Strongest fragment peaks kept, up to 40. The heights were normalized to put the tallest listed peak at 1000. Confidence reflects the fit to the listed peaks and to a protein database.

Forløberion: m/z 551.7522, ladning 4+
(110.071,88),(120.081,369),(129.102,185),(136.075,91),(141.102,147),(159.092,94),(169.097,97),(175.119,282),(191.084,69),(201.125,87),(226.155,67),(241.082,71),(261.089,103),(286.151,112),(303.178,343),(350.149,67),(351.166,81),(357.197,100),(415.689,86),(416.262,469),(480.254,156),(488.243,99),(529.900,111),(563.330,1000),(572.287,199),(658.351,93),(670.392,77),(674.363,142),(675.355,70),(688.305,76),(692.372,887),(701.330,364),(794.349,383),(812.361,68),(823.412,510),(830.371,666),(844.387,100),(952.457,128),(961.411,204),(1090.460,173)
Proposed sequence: no confident match
Measured neutral mass: 2202.980 Da

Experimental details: Species of origin: Mus musculus. Digestion: trypsin. Fragmentation by HCD; spectra measured on Orbitrap Exploris 480.